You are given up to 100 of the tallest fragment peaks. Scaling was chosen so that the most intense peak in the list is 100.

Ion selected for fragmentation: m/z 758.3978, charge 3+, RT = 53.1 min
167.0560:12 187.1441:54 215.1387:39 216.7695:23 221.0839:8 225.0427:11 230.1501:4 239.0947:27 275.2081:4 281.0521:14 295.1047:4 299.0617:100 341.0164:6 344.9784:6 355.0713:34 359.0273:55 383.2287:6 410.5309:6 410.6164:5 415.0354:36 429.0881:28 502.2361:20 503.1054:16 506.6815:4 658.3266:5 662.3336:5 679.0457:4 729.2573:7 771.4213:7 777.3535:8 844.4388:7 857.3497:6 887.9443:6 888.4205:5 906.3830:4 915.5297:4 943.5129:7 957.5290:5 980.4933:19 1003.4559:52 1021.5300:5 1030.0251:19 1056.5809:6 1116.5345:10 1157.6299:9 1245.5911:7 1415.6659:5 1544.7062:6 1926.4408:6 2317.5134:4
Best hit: TLVSVTKEGLELPEDEEEKK (prob. 99%)
Error: +1.3 ppm
Matched intensity: 37%
Cleavages seen: 11 of 19
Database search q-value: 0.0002
Source protein: Heat shock protein HSP 90-alpha (Hsp90aa1, P07901)
Residues: 541-560
Neutral mass: 2272.172 Da
Identified fragments:
187.14	a2
1003.46	y8
215.14	b2
502.24	y8 2+
1030.03	y18 2+
980.49	y17 2+
1116.53	y9
1157.63	b11
777.35	y6
729.26	internal-PEDEEE
1245.59	y10
383.23	b4-H2O
1544.71	y13
1021.53	y18-NH3 2+
662.33	y5
1415.67	y12
275.21	y2
915.53	b9

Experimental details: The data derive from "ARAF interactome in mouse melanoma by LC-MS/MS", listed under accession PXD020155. The sample derives from Mus musculus. Sample details: strain: NRAS-mutated mouse melanoma cells; material: cultured melanoma cells; medium: HAM F-12 with 10% fetal bovine serum; extract: anti-ARAF immunoprecipitation, on-bead tryptic digest. The digest was prepared with trypsin. Fragment spectra were generated by HCD and measured on Q Exactive HF-X.